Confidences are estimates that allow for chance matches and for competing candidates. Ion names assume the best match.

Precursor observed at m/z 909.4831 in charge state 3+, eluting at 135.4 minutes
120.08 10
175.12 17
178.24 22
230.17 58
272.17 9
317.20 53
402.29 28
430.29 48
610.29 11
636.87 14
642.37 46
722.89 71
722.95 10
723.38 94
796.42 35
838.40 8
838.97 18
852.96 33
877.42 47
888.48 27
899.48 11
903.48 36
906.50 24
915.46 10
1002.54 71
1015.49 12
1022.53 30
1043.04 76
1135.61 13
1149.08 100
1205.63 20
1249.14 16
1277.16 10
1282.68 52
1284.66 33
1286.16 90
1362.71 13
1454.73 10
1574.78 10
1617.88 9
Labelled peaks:
175.12 y1 +R
610.29 y6
723.38 y7 +L
838.40 y8 +D
1022.53 y10 +AL
1135.61 y11 +I
1282.68 y12 +F
1454.73 y14 +GD
906.50 y15^2 +K(+229.16)
1043.04 y18^2 +GSE
1149.08 y20^2 +PD
1205.63 y21^2 +I
317.20 b1 +(+229.16)-S
430.29 b2 +I
642.37 b4 +PD
915.46 b7 +GSE
636.87 b8^2 +K(+229.16)
722.89 b10^2 +GD
796.42 b11^2 +F
852.96 b12^2 +I
888.48 b13^2 +A
1002.54 b15^2 +LD
402.29 a2
903.48 precursor-18^3
120.08 immonium F
230.17 whole tag
Peptide call: (+229.16)-SIPDGSEK(+229.16)GDFIALDLGGSSFR
Probability correct: 99%
Not ruled out: none
Elemental formula: C115[13C]8H194N28[15N]2O39
Intensity explained: 76%
Backbone bonds with an ion: 13 of 21
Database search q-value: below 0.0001
Protein match: hexokinase (HK1, A0ABI7Y7U3)
Protein positions: 209-230
Order taken from the database: P3-D4, G5-E7, G9-D10, G17-F21

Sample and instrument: The sample was taken from Felis catus. The sample: material: kidney medulla. Digestion protease: trypsin. Analysis was carried out on Orbitrap Fusion Lumos.